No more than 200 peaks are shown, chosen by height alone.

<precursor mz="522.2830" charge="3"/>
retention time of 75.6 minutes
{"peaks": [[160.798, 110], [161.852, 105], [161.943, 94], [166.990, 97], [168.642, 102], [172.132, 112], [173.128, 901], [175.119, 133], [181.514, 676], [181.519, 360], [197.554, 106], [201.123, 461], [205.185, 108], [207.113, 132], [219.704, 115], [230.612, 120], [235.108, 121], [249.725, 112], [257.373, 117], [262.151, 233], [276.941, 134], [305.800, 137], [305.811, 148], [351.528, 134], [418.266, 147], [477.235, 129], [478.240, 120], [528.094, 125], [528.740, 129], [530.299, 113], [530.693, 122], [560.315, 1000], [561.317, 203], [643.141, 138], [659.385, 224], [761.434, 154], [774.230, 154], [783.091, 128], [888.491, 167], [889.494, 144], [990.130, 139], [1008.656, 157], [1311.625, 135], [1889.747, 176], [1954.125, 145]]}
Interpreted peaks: y1 +R = 175.119, y2 +S = 262.151, y5 +NAL = 560.315, y6 +V = 659.385, y8 +QT = 888.491, b2 +SL = 201.123, b5-18 = 530.299, a2 = 173.128, int. SFLE = 477.235, y5 iso1 = 561.317, y8 iso1 = 889.494
Candidate peptides: {"SLSFLEQTVNALSR": "90%"}
Calculated mass: 1563.8257 Da
Precursor error: +1.0 ppm
Share of listed intensity explained: 42%
Measured neutral mass: 1563.827 Da
Residues whose order the peaks leave open: S1-L2, S3-E6, Q7-T8, N10-L12

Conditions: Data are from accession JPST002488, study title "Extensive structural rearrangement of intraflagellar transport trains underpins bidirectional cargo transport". This one is from Chlamydomonas reinhardtii. Experimental condition: strain: CC-4422 (dhc1b-3, mt+); genotype: dhc1b-3 temperature-sensitive dynein-2 heavy chain mutant; material: cilia; treatment: 34 °C for 10 hours, in situ DSSO cross-linking; medium: Tris-acetate-phosphate (TAP); extract: DSSO cross-linked peptides, size exclusion chromatography fraction; fraction: SEC C4. The peptides result from digestion with trypsin. The peptides were measured on Orbitrap Eclipse.